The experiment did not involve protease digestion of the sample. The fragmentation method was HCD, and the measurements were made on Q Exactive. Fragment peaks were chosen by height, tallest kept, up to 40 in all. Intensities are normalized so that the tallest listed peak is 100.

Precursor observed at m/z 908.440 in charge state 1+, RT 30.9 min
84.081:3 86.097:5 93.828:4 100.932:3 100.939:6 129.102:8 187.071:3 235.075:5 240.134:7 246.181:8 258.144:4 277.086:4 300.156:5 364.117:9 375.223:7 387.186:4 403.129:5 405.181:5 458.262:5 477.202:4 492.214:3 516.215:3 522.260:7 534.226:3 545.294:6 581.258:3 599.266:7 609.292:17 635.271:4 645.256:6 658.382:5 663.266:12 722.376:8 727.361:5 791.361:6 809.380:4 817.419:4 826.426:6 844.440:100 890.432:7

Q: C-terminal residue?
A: Valine, symbol V.

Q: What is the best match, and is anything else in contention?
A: GEISM[Oxidation]EKV [99%]

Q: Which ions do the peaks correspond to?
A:
immonium K-NH3: 84.081
immonium L/I: 86.097
b_2: 187.071
y_2: 246.181
b_3: 300.156
SM[Oxidation]E internal: 364.117
y_3: 375.223
b_4: 387.186
M[Oxidation]EK internal: 405.181
y_4-CH4SO: 458.262
EISM[Oxidation] internal: 477.202
SM[Oxidation]EK internal: 492.214
b_5-H2O: 516.215
y_4: 522.260
b_5: 534.226
y_5-CH4SO: 545.294
b_6-CH4SO: 599.266
y_5: 609.292
a_6: 635.271
b_6-H2O: 645.256
y_6-CH4SO: 658.382
b_6: 663.266
y_6: 722.376
b_7-CH4SO: 727.361
b_7: 791.361
parent-CH4SO: 844.440
parent-H2O: 890.432

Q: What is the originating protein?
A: Microfibrillar-associated protein 1 (MFAP1, P55081), residues 27 to 34.

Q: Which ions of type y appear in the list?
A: y2, y3, y4, y5 and y6.